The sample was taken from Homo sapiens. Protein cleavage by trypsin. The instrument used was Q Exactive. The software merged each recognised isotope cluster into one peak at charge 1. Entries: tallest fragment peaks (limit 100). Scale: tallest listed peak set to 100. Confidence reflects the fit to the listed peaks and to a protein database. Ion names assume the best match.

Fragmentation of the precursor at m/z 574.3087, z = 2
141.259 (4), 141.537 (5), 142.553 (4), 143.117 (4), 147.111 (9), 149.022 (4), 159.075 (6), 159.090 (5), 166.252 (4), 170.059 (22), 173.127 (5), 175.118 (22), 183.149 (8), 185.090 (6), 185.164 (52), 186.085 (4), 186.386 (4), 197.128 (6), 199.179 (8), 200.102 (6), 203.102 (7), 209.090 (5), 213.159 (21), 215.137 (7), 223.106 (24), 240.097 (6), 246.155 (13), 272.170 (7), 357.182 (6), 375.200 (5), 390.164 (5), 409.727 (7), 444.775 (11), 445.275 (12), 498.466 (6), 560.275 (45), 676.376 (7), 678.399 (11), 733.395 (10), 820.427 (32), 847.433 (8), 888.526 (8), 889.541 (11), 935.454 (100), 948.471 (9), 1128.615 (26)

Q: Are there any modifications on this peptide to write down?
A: Modifications to report: none.

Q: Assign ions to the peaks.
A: y1 175.118 | a2 185.164 | int(GGA) 186.085 | b2 213.159 | y2 272.170 | y6 676.376 | y7 733.395 | y8 820.427 | y9 935.454

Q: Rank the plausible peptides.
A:
1) LVDSGGAYLPR - firm, 99%

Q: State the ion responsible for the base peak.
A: You are looking at y9 at m/z 935.454, which corresponds to the last 9 residues (DSGGAYLPR), charge 1+.

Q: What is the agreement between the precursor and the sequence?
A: Calc. m/z 574.3089, error -0.4 ppm.

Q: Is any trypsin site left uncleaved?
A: Zero.

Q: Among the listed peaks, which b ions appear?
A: b2.